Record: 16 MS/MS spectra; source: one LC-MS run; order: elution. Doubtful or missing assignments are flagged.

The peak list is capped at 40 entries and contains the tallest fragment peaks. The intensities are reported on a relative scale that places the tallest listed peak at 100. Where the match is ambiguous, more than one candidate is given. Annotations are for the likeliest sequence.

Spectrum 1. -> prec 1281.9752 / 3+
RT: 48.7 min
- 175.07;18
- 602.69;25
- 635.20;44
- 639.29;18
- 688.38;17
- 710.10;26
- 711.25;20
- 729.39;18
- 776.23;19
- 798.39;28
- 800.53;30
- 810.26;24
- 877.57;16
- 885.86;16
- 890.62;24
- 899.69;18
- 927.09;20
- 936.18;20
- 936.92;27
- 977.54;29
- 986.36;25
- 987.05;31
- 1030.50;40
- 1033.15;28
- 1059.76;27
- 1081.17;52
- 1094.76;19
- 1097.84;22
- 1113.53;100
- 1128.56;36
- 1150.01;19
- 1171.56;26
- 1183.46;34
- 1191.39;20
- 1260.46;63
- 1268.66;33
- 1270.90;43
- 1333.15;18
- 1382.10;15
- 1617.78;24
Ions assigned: 175.07 = y1 +R, 798.39 = y7, 1171.56 = y10 +PM[+15.9949]E, 635.20 = y11^2 +P, 710.10 = y20^3, 1617.78 = b15, 1030.50 = b20^2, 800.53 = y14^2 or b15-H2O^2, 936.18 = b18^2 or y17^2, 977.54 = b19-H2O^2 or y18-H2O^2, 986.36 = y18^2 or b19^2, 1268.66 = y11 or y24^2
Interpretation: NSPVTKTPPRDLPTIPGVTSPSSDEPPM[+15.9949]EASQSHLR at M+2
Assignment confidence: 0.60
Runners-up: N[+0.9840]SPVTKTPPRDLPTIPGVTSPSSDEPPM[+15.9949]EASQSHLR at M+1 [0.25]
Deamidation and a 13C precursor both add about 1 Da.

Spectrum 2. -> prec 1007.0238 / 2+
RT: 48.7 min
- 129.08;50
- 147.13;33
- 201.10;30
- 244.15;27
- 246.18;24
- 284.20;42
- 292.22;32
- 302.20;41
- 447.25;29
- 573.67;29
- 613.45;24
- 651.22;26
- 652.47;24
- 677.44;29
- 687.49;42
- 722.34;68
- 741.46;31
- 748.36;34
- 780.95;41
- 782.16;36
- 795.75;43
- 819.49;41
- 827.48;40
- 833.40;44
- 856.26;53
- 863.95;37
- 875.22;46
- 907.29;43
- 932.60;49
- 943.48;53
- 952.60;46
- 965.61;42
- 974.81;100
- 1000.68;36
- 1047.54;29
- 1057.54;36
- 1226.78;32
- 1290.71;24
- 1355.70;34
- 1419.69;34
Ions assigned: 147.13 = y1 +K, 246.18 = y2 +V, 677.44 = y6, 748.36 = y7 +A, 819.49 = y8 +A, 932.60 = y9 +I, 1047.54 = y10 +D, 573.67 = y11^2 +V, 1290.71 = y13 +SG, 1419.69 = y14 +E, 856.26 = y16^2 +YK, 201.10 = b2 +SL, 302.20 = b3 +T, 722.34 = b6 +YKE, 965.61 = b9 +SGV, 827.48 = b16^2, 129.08 = y1-H2O, 284.20 = b3-H2O, 447.25 = b4-H2O
Interpretation: SLTYKESGVDIAAGNM[+15.9949]LVK at M+1
Assignment confidence: 0.99
Bond coverage: 13 of 18; Residues whose order the peaks leave open: S1-L2, Y4-K5, S7-G8, G14-M16

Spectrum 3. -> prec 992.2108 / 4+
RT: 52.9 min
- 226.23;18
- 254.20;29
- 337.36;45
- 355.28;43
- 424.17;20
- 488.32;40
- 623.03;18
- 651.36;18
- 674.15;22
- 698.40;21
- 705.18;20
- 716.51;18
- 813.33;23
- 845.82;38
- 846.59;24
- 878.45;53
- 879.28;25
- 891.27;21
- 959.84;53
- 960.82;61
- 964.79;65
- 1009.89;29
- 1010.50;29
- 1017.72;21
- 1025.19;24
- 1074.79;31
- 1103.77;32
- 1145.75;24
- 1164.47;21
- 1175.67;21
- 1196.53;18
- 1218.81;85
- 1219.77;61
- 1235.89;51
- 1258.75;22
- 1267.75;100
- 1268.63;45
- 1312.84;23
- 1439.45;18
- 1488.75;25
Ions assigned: 488.32 = y4, 1009.89 = y17^2, 1074.79 = y18^2 +E, 813.33 = y21^3 +SSD, 1267.75 = y22^2 +P, 845.82 = y22^3, 878.45 = b8, 1145.75 = b11 +IPG, 623.03 = b12^2 +V, 1235.89 = b34^3, 1164.47 = y10-H3PO4, 1258.75 = y22-H2O^2, 1312.84 = y24-H3PO4^2, 1175.67 = y9 or y20^2, 1218.81 = y22-H3PO4^2 or y21^2, 1439.45 = y27-H3PO4^2 or y26^2, 879.28 = b8 isotope
Interpretation: TPPRDLPTIPGVTSPSSDEPPM[+15.9949]EASQSHLRNS[+79.9663]PEDK
Assignment confidence: 0.60
Runners-up: TPPRDLPTIPGVTSPSSDEPPM[+15.9949]EASQS[+79.9663]HLRNSPEDK [0.15]; TPPRDLPTIPGVTSPSSDEPPM[+15.9949]EAS[+79.9663]QSHLRNSPEDK [0.10]
Positional isomers that this scan does not fully resolve.

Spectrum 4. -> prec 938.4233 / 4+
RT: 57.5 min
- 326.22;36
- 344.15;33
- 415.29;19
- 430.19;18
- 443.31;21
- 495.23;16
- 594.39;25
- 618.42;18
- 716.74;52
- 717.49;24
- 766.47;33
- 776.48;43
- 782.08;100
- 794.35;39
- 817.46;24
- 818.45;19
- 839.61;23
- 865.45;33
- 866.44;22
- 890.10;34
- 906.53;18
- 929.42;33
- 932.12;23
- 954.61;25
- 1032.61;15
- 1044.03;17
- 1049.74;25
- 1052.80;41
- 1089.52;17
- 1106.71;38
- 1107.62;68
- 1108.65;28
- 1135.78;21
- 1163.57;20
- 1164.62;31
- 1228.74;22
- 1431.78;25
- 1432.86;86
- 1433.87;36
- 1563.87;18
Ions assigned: 618.42 = y5, 817.46 = y7 +AQ, 1032.61 = y9 +SQ, 1089.52 = y10 +G, 1052.80 = y21^2, 1163.57 = b11
Interpretation: MATSQADIETDPGISEPDGATAQTSADGSQAQNLESR at M+1
Assignment confidence: 0.60

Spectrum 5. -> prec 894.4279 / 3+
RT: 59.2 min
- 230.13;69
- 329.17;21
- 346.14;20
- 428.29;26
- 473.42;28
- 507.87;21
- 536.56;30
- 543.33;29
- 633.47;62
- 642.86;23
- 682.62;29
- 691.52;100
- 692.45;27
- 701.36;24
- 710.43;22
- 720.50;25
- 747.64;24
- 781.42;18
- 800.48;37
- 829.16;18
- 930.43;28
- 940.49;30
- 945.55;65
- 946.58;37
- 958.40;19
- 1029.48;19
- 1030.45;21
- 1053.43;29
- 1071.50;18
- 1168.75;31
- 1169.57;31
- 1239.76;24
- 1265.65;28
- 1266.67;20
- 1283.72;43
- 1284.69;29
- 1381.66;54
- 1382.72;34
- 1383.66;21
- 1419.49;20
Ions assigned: -
Interpretation: unassigned

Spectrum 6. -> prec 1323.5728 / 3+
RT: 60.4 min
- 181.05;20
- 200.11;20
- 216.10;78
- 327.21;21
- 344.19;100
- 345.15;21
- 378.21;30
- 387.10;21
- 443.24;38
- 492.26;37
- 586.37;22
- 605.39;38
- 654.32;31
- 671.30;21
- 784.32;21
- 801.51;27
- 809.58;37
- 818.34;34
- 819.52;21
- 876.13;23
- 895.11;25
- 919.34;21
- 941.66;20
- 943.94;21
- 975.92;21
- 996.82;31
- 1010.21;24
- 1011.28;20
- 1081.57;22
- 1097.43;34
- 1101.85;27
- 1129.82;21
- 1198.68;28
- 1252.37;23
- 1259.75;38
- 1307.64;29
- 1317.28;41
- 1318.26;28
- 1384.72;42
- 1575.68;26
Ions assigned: 378.21 = y4, 492.26 = y5 +N, 605.39 = y6 +L, 809.58 = y8 +GF, 1097.43 = y11 +SSN, 1198.68 = y12 +T, 1384.72 = y14 +GE, 1129.82 = y22^2, 1259.75 = y24^2 +ME, 216.10 = b2 +SQ, 344.19 = b3 +Q, 443.24 = b4 +V, 671.30 = b6 +NN, 818.34 = b7 +F, 919.34 = b8 +T, 654.32 = b6-NH3, 327.21 = b3-NH3 or b6-H2O^2, 943.94 = y19-H2O^2 or y27-H2O^3, 819.52 = b7 isotope
Interpretation: SQQVNNFTSNDVDMETDHYSNGVGETSSNGFLNGSSK at M+2
Assignment confidence: 0.75
Runners-up: SQQVNNFTSNDVDMETDHYSN[+0.9840]GVGETSSNGFLNGSSK at M+1 [0.10]
Deamidation and a 13C precursor both add about 1 Da.

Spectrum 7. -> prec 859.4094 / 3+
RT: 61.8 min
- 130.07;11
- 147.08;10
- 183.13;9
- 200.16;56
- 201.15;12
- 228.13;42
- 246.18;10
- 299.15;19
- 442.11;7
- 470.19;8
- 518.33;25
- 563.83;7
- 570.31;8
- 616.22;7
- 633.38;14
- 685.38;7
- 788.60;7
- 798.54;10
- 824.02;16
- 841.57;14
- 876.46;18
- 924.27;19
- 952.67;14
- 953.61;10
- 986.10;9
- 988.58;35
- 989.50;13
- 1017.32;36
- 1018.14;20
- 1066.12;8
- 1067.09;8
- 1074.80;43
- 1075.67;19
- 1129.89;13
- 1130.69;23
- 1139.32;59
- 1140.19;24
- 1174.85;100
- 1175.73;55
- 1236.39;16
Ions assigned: 147.08 = y1 +K, 246.18 = y2 +V, 518.33 = y5 +GSQ, 633.38 = y6 +D, 876.46 = y8 +NE, 989.50 = y9 +L, 788.60 = y14^2, 824.02 = y15^2 +A, 924.27 = y17^2 +TV, 988.58 = y18^2 +E, 1017.32 = y19^2 +G, 1074.80 = y20^2 +D, 1139.32 = y21^2 +E, 1174.85 = y22^2 +A, 228.13 = b2 +NL, 299.15 = b3 +A, 130.07 = y1-NH3, 616.22 = y6-NH3, 841.57 = b16-H2O^2, 200.16 = a2
Interpretation: NLAEDGETVAREATELNEDGSQVK at M+1
Assignment confidence: 0.99
Bond coverage: 14 of 23; Residues whose order the peaks leave open: N1-L2, T8-V9, R11-E15, N17-E18, G20-Q22

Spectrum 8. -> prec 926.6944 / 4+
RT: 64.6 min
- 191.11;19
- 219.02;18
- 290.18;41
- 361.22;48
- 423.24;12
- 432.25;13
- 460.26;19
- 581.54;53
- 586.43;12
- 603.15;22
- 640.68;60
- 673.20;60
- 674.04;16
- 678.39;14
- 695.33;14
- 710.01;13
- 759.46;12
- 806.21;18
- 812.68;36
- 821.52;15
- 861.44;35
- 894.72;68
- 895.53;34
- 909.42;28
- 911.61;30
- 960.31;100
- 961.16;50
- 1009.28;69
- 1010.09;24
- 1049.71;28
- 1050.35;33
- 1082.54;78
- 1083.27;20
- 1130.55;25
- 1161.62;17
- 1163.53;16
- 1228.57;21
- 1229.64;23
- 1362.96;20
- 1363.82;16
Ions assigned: 1161.62 = y9, 581.54 = y9^2, 861.44 = y15^2, 1009.28 = y18^2 +PPT, 673.20 = y18^3, 909.42 = y25^3, 219.02 = b2 +AF, 290.18 = b3 +A, 361.22 = b4 +A, 603.15 = b12^2, 911.61 = y17-H3PO4^2, 191.11 = a2, 432.25 = a5, 460.26 = y3 or b5, 640.68 = y17^3 or y18-H3PO4^3, 812.68 = y15-H3PO4^2 or y14^2, 960.31 = y17^2 or y18-H3PO4^2, 1362.96 = y26-H3PO4^2 or y25^2
Interpretation: AFAAVPTSHPPEDAPAQPPTPGPAAS[+79.9663]PEQLSFRER
Assignment confidence: 0.75
Runners-up: AFAAVPTSHPPEDAPAQPPT[+79.9663]PGPAASPEQLSFRER [0.05]
Positional isomers that this scan does not fully resolve.

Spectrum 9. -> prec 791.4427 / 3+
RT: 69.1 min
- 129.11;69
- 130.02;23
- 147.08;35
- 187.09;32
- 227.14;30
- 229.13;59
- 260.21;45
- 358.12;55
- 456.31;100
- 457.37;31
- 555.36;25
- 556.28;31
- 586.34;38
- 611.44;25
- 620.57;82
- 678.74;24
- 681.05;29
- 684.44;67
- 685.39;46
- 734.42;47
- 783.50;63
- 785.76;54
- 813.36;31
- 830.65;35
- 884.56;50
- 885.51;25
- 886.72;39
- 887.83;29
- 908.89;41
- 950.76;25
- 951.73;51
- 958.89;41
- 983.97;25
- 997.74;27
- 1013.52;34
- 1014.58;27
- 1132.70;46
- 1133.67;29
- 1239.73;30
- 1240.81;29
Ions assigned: 147.08 = y1 +K, 260.21 = y2 +L, 456.31 = y4 +PV, 555.36 = y5 +V, 684.44 = y6 +E, 783.50 = y7 +V, 884.56 = y8 +T, 1013.52 = y9 +E, 1239.73 = y11 +PE, 620.57 = y11^2, 830.65 = y14^2 +KYE, 950.76 = y16^2 +KL, 229.13 = b2 +LD, 358.12 = b3 +E, 1132.70 = b9, 908.89 = b15^2, 958.89 = b16^2 +V, 129.11 = y1-H2O, 611.44 = y11-H2O^2, 457.37 = y4 isotope, 885.51 = y8 isotope, 1014.58 = y9 isotope, 1133.67 = b9 isotope, 1240.81 = y11 isotope
Interpretation: LDELKLKYEPEETVEVPVLK at M+1
Assignment confidence: 0.99
Bond coverage: 13 of 19; Residues whose order the peaks leave open: L1-D2, K5-L6, K7-E9, P10-E11, P17-V18

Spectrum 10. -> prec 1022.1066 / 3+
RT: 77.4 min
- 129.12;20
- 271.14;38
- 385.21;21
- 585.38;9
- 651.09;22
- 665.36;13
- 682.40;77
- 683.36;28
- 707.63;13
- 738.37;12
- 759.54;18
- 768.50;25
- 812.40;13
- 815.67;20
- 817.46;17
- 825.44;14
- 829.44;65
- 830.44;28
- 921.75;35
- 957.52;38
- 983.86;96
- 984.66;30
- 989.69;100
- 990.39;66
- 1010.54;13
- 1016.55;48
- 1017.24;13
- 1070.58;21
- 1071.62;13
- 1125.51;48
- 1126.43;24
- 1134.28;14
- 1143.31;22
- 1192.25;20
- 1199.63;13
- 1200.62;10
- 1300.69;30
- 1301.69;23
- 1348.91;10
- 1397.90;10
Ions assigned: 271.14 = y2 +HD, 385.21 = y3 +N, 585.38 = y5 +SI, 682.40 = y6 +P, 829.44 = y7 +F, 957.52 = y8 +K, 1070.58 = y9 +L, 1199.63 = y10 +E, 1300.69 = y11 +T, 651.09 = y11^2, 707.63 = y12^2 +I, 815.67 = y14^2 +SE, 921.75 = y16^2 +PD, 983.86 = y26^3, 738.37 = b6, 825.44 = b7 +S, 1192.25 = b21^2, 1397.90 = b25^2, 665.36 = y6-NH3, 812.40 = y7-NH3, 1125.51 = b11-H3PO4, 817.46 = b15-H2O^2, 1143.31 = b21-H3PO4^2, 1348.91 = b25-H3PO4^2, 989.69 = parent-H3PO4^3, 683.36 = y6 isotope, 830.44 = y7 isotope, 1071.62 = y9 isotope, 1126.43 = b11-H3PO4 isotope, 1200.62 = y10 isotope, 1301.69 = y11 isotope
Interpretation: DTYSDRSGSSS[+79.9663]PDSEITELKFPSINHD
Assignment confidence: 0.45
Runners-up: DTYSDRSGS[+79.9663]SSPDSEITELKFPSINHD [0.15]; DTYSDRSGSS[+79.9663]SPDSEITELKFPSINHD [0.10]; DTYSDRSGSSSPDS[+79.9663]EITELKFPSINHD [0.10]
Positional isomers that this scan does not fully resolve.

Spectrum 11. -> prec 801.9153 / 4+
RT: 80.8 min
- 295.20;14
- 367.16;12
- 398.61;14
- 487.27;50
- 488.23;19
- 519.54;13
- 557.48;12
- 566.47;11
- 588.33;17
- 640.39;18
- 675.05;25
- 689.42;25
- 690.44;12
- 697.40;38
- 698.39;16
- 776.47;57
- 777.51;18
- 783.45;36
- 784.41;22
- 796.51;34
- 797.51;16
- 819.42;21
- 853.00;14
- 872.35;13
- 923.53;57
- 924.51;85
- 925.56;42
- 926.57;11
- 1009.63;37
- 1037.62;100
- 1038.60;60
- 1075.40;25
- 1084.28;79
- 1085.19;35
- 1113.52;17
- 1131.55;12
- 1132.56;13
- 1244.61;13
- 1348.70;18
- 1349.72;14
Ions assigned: 487.27 = y5, 588.33 = y6 +T, 689.42 = y7 +T, 776.47 = y8 +S, 923.53 = y9 +F, 1348.70 = y14, 675.05 = y14^2, 819.42 = y17^2 +STT, 1084.28 = y22^2, 640.39 = b6, 697.40 = b7 +G, 796.51 = b8 +V, 398.61 = b8^2, 924.51 = b9 +Q, 1037.62 = b10 +L, 519.54 = b10^2, 1131.55 = y23-H2O^2, 1009.63 = a10, 488.23 = y5 isotope, 690.44 = y7 isotope, 698.39 = b7 isotope, 777.51 = y8 isotope, 925.56 = b9 isotope, 1038.60 = b10 isotope, 1349.72 = y14 isotope
Interpretation: RVVLGDGVQLPPGDYSTTPGGTLFSTTPGGTR at M+1
Assignment confidence: 0.90
Bond coverage: 12 of 31; Residues whose order the peaks leave open: R1-D6, P11-Y15, S16-T18, P19-L23, P28-R32

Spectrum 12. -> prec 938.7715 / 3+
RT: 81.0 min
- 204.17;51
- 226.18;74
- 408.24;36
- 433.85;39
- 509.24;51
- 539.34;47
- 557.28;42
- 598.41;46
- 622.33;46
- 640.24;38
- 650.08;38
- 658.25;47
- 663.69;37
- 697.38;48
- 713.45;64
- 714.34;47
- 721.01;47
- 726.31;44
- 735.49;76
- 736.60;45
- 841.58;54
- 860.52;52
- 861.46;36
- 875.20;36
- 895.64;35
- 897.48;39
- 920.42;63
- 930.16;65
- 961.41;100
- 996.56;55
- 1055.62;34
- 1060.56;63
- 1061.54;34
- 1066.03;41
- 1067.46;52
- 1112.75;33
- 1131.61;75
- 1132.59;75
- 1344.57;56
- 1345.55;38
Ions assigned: 204.17 = y2 +GK, 408.24 = y4 +GF, 509.24 = y5 +T, 713.45 = y7 +GF, 860.52 = y8 +M[+15.9949], 961.41 = y9 +T, 1060.56 = y10 +V, 1131.61 = y11 +A, 735.49 = y14^2 +PQL, 841.58 = y16^2 +PD, 557.28 = b6, 658.25 = b7 +T, 1344.57 = b15, 861.46 = y8 isotope, 1061.54 = y10 isotope, 1345.55 = b15 isotope
Interpretation: SGPSEVTGSDASGPDPQLAVTM[+15.9949]GFTGFGK at M+1
Assignment confidence: 0.90
Bond coverage: 12 of 28; Residues whose order the peaks leave open: S1-V6, G8-G13, P14-D15, P16-L18, G23-F24, G26-F27, G28-K29

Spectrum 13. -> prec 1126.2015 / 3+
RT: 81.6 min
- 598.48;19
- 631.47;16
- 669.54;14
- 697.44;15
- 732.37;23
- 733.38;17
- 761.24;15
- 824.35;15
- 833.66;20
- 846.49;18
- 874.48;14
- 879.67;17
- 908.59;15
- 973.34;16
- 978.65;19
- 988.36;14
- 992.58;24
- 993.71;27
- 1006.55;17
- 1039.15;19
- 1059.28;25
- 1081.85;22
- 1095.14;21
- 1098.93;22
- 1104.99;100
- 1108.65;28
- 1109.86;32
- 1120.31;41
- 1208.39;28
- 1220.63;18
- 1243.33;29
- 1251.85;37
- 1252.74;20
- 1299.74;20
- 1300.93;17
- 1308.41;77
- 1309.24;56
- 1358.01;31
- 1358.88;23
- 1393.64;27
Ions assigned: 631.47 = y6, 732.37 = y7 +T, 992.58 = y9 +FI, 1220.63 = y11 +ID, 1006.55 = y18^2, 1251.85 = y22^2, 1308.41 = y23^2 +L, 1393.64 = y25^2 +AV, 978.65 = y26^3 +M[+15.9949], 1059.28 = y28^3 +LQ, 761.24 = b7, 874.48 = b8 +L, 1108.65 = b10 +SF, 1358.01 = y12 or y24^2, 1120.31 = parent-H2O^3
Interpretation: SDLQM[+15.9949]AVLSFEKDDDHN[+0.9840]GHIDFITAASNLR
Assignment confidence: 0.40
Runners-up: SDLQM[+15.9949]AVLSFEKDDDHNGHIDFITAASN[+0.9840]LR [0.35]; SDLQM[+15.9949]AVLSFEKDDDHNGHIDFITAASNLR at M+1 [0.15]
Deamidation and a 13C precursor both add about 1 Da.

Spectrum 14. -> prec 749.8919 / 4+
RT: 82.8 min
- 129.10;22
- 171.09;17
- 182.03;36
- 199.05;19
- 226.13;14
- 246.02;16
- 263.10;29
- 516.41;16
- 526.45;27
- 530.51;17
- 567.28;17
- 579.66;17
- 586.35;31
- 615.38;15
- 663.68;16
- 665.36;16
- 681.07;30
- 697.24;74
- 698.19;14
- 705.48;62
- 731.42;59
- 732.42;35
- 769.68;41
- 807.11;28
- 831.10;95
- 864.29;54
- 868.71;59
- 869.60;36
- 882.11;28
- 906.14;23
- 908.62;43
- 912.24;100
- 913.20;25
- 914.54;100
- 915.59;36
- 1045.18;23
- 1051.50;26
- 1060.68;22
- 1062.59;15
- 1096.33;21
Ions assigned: 615.38 = y5, 914.54 = y8 +PSD, 1051.50 = y9 +H, 526.45 = y9^2, 681.07 = y12^2 +PVL, 882.11 = y16^2, 1060.68 = y20^2, 1096.33 = y21^2 +A, 731.42 = y21^3, 769.68 = y22^3 +D, 831.10 = y24^3 +AL, 912.24 = y27^3 +GSV, 263.10 = b2 +DM[+15.9949], 915.59 = y8 isotope
Interpretation: DM[+15.9949]GSVALDAGTAKDSLSPVLHPSDLILTR at M+1
Assignment confidence: 0.90
Bond coverage: 10 of 28; Residues whose order the peaks leave open: D1-M2, G3-V5, A6-L7, G10-K13, D14-S17, P18-L20, P22-D24, L25-R29

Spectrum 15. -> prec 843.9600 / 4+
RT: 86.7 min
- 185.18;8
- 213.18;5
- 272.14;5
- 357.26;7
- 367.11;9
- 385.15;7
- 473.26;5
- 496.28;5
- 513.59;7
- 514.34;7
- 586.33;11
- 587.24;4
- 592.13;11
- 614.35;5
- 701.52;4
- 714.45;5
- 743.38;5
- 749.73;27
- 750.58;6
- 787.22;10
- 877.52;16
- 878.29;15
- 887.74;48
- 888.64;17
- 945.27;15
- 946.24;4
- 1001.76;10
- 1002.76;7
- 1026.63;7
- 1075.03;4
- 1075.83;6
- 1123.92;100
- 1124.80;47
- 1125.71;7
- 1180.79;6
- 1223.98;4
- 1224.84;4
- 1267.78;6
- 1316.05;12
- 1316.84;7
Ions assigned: 272.14 = y2 +PR, 701.52 = y6, 1026.63 = y9 +PEV, 887.74 = y16^2, 592.13 = y16^3, 945.27 = y17^2 +D, 1001.76 = y18^2 +L, 1075.03 = y19^2 +F, 1123.92 = y20^2 +P, 749.73 = y20^3, 787.22 = y21^3 +L, 1223.98 = y22^2 +S, 1316.05 = y24^2 +PS, 877.52 = y24^3, 213.18 = b2 +LV, 743.38 = b7, 1224.84 = b12, 496.28 = b5-NH3, 185.18 = a2, 586.33 = a6 or y16-H2O^3
Interpretation: LVQN[+0.9840]GTEPSSLPFLDPNARPLVPEVSIKTPR
Assignment confidence: 0.50
Runners-up: LVQ[+0.9840]NGTEPSSLPFLDPNARPLVPEVSIKTPR [0.10]; LVQNGTEPSSLPFLDPN[+0.9840]ARPLVPEVSIKTPR [0.05]
Positional isomers that this scan does not fully resolve.

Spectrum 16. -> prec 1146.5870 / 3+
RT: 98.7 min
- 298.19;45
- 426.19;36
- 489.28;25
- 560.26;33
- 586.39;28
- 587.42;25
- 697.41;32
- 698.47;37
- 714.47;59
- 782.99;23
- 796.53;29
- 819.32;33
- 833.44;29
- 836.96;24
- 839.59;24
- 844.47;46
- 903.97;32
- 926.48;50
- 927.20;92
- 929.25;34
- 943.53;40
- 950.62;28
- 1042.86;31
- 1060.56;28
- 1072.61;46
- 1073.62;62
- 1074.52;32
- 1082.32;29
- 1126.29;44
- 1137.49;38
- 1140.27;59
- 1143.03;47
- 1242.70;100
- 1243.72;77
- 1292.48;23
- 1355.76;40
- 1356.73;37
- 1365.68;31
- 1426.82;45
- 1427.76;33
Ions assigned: 489.28 = y5, 560.26 = y6 +A, 697.41 = y7 +H, 844.47 = y8 +F, 943.53 = y9 +V, 1072.61 = y10 +E, 1242.70 = y12 +GL, 1355.76 = y13 +L, 1426.82 = y14 +A, 926.48 = y18^2, 1140.27 = parent-H2O^3, 1243.72 = y12 isotope, 1356.73 = y13 isotope, 1427.76 = y14 isotope
Interpretation: GYPGDYTKGVEITGFPEAQALGLEVFHAGTALK at M+1
Assignment confidence: 0.90
Bond coverage: 10 of 32; Residues whose order the peaks leave open: G1-F15, P16-Q19, G22-L23, G29-K33

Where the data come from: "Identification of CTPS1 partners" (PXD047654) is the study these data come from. Taxon: Homo sapiens. The study asks which proteins associate with the CTP synthetase CTPS1. GFP-tagged CTPS1 or GFP alone was stably expressed in CTPS1-knockout HEK293T cells and pulled down with anti-GFP beads for interactor identification by LC-MS/MS, with four independent samples per bait. The peptides come from proteins digested with trypsin. Peptides were fragmented with HCD and the spectra were recorded on Orbitrap Fusion. Fragment masses are of low resolution, good to about 0.5 m/z.